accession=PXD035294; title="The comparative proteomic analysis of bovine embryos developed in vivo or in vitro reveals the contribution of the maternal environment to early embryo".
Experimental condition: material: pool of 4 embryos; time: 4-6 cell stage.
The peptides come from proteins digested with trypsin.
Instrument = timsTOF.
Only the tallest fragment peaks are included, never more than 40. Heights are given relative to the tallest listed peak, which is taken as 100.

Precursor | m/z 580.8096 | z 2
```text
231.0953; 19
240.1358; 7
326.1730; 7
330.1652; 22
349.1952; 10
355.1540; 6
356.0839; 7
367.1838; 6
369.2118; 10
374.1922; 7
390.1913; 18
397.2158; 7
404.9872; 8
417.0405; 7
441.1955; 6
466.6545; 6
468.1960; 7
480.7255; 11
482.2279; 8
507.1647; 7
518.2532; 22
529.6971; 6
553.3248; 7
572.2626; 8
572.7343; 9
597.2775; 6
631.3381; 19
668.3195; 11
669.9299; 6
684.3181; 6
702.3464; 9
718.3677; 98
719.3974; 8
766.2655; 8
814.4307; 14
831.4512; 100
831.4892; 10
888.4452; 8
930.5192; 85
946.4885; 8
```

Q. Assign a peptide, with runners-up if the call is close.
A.
* TEVISLQNEK, near certain

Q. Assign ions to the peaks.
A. {"b2+": 231.10, "b3+": 330.17, "y3+": 390.19, "y4+": 518.25, "y5+": 631.34, "y6+": 718.37, "y7-NH3+": 814.43, "y7+": 831.45, "y8+": 930.52}